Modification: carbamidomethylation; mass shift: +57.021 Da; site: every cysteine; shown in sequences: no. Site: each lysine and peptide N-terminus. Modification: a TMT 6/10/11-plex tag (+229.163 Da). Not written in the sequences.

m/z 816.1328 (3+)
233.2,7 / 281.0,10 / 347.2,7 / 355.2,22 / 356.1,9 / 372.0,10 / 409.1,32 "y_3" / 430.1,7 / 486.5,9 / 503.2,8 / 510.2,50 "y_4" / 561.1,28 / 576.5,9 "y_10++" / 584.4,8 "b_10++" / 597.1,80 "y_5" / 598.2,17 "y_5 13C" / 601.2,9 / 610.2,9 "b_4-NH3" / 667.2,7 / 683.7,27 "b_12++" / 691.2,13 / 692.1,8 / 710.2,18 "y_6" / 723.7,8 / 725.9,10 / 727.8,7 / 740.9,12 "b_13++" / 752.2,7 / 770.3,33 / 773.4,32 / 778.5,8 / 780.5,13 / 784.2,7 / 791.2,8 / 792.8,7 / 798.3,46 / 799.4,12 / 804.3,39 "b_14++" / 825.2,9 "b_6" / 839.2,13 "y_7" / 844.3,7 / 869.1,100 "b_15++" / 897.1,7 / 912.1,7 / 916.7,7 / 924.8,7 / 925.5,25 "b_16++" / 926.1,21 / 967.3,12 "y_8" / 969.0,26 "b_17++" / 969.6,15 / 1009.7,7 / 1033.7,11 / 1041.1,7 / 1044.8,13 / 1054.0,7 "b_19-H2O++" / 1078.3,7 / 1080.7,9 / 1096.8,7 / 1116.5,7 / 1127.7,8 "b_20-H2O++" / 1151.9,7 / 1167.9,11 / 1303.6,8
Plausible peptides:
* LLGNVVASLAQALQELSTSFR - 99%
Chemical formula: C106[13C]4H185N28[15N]O33; Calculated mass: 2445.3794 Da; Error: -1.2 ppm; Share of listed intensity explained: 49%; Bond coverage: 10 of 20; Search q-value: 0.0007; From protein: Syntaxin-16 (STX16, O14662); Taxon: Homo sapiens; Measured neutral mass: 2445.377 Da; Order taken from the database: L1-V6, A7-A10, S19-R21

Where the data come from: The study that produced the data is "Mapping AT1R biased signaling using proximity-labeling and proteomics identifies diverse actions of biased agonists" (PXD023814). This sample is of Homo sapiens origin. Sample conditions: material: cells (streptavidin-enriched proximity-labeled proteins); genotype: doxycycline-inducible AT1R-APEX overexpression; extract: biotin-streptavidin enrichment; method: TMT multiplexed labeling, Orbitrap. The peptides come from proteins digested with trypsin. Precursors were fragmented using CID. Fragment masses are of low resolution, good to about 0.5 m/z.